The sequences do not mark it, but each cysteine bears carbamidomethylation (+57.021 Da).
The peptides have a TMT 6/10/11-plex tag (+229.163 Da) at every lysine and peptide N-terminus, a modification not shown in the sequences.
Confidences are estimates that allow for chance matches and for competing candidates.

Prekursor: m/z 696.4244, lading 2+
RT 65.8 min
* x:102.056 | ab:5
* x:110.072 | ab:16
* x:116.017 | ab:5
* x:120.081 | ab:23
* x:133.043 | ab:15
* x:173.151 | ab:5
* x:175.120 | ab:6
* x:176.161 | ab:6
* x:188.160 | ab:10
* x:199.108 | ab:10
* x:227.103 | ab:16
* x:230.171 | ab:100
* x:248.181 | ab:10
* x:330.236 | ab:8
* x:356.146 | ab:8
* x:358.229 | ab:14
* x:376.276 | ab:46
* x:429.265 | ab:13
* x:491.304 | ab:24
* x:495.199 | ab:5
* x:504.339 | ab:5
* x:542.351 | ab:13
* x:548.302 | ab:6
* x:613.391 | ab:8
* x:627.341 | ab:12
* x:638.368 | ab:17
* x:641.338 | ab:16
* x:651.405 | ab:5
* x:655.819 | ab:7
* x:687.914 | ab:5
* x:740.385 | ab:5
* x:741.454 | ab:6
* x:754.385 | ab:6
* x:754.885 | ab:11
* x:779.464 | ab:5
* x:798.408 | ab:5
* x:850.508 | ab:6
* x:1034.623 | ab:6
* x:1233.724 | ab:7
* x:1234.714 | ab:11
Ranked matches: {"QALAQFQK": "very strong"}
Theoretical neutral mass: 1390.8338 Da; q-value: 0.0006; From protein: Complement C3 (C3, A0ABI8ASL7); Precursor neutral mass: 1390.834 Da; Peptide ends: one end was not made by the enzyme; Residues whose order the peaks leave open: none
Marked peaks:
- 120.081: imm. F
- 230.171: whole tag
- 330.236: a1
- 358.229: b1
- 376.276: y1
- 429.265: b2
- 504.339: y2
- 542.351: b3
- 613.391: b4
- 651.405: y3
- 687.914: precursor-NH3++
- 741.454: b5
- 779.464: y4
- 850.508: y5
- 1034.623: y7

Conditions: The sample originates from Felis catus. The study looks for serum protein biomarkers of feline primary cardiomyopathy with congestive heart failure. Serum from cats with cardiomyopathy and congestive heart failure, cats with asymptomatic cardiomyopathy and healthy cats was compared by TMT-based quantitative proteomics. Each run is a TMT sixplex pool of five samples plus a pooled internal standard. Proteolytic enzyme: trypsin. The peptides were measured on Q Exactive.